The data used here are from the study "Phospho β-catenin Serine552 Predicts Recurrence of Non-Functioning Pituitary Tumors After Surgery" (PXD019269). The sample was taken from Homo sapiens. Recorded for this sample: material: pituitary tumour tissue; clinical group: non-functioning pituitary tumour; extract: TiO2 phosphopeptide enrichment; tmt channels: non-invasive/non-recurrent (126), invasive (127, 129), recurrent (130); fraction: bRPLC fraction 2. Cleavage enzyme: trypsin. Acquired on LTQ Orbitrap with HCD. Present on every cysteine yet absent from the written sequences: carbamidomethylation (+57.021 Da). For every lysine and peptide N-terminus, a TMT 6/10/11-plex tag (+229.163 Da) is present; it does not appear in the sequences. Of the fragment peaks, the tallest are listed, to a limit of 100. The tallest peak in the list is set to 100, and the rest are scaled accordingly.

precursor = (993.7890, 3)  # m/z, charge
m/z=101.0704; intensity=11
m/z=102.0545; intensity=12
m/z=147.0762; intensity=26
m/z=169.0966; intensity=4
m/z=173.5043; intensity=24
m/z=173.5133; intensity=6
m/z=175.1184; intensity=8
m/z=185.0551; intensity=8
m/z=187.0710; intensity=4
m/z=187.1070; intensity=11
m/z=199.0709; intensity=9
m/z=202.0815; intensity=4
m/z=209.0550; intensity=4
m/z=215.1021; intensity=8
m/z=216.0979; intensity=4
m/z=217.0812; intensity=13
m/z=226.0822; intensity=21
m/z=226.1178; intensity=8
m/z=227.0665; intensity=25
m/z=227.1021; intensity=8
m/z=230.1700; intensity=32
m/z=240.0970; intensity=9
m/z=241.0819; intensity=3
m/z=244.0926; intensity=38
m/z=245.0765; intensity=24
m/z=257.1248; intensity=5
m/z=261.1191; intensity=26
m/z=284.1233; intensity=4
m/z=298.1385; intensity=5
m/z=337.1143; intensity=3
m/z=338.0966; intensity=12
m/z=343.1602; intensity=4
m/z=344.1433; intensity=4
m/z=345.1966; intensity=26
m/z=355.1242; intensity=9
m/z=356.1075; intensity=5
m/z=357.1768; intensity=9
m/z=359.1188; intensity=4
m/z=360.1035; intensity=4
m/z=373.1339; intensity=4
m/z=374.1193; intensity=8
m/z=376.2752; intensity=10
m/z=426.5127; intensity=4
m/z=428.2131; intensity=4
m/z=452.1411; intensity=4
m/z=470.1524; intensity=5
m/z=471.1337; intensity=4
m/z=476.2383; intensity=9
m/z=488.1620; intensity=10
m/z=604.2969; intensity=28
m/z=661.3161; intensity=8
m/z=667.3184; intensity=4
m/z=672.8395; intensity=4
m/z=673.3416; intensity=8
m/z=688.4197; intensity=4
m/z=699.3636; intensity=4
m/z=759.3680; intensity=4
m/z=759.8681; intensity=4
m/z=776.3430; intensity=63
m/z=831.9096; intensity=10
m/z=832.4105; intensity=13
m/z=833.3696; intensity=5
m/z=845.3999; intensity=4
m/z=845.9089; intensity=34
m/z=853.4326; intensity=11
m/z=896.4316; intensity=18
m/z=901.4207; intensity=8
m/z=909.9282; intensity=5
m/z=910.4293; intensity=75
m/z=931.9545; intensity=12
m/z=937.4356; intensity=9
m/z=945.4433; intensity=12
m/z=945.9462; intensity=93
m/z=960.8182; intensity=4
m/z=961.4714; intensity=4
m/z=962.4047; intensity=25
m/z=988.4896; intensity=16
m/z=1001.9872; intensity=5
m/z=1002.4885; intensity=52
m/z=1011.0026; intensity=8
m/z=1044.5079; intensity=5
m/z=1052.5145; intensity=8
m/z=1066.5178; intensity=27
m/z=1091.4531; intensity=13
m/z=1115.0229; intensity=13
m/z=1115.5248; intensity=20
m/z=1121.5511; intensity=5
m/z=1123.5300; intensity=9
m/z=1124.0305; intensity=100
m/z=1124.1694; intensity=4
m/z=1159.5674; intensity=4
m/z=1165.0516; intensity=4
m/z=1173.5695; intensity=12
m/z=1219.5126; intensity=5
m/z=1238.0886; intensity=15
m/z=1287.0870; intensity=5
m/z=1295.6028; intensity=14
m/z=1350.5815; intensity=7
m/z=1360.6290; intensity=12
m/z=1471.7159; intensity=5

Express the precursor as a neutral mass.
2978.345 Da. Working: subtract the proton mass 1.00728 from the m/z, then multiply by 3.

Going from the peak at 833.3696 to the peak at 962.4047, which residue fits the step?
The spacing of 129.0351 matches glutamate (E), whose residue mass is 129.0426.

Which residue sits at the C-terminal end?
The residue is glutamine (Q).

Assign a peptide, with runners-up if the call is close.
DMQGDGEEQNKEALQDVEDENQ (confidence 99%)

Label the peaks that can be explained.
101.0704	immonium Q
102.0545	immonium E
147.0762	y1
187.0710	internal-GE
187.1070	internal-DV-CO
215.1021	internal-DV
217.0812	internal-ED-CO
227.0665	internal-ED-H2O
230.1700	tag ion
244.0926	y2-NH3
245.0765	internal-ED
261.1191	y2
343.1602	internal-QDV
344.1433	internal-DVE
345.1966	b1
356.1075	internal-EDE-H2O
357.1768	internal-LQD
359.1188	internal-DEN
373.1339	y3-NH3
374.1193	internal-EDE
428.2131	internal-ALQD
476.2383	b2
488.1620	y4-NH3
604.2969	b3
661.3161	b4
776.3430	b5
833.3696	b6
845.9089	b11²⁺
901.4207	b12-H2O²⁺
910.4293	b12²⁺
937.4356	b13-NH3²⁺
945.9462	b13²⁺
962.4047	b7
1002.4885	b14²⁺
1066.5178	b15²⁺
1091.4531	b8
1115.0229	b16-H2O²⁺
1115.5248	b16-NH3²⁺
1124.0305	b16²⁺
1165.0516	b17-NH3²⁺
1173.5695	b17²⁺
1219.5126	b9
1238.0886	b18²⁺
1287.0870	b19-NH3²⁺
1295.6028	b19²⁺

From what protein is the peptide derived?
14-3-3 protein epsilon (YWHAE, P62258), residues 234 to 255.

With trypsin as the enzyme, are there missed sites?
Cleavage did not occur after K11; the total is 1.

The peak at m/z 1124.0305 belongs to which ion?
The identity of the m/z 1124.0305 peak is b16²⁺: the first 16 residues (DMQGDGEEQNKEALQD), charge 2+.

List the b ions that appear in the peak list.
b1, b2, b3, b4, b5, b6, b7, b8, b9, b11, b12, b13, b14, b15, b16, b17, b18 and b19.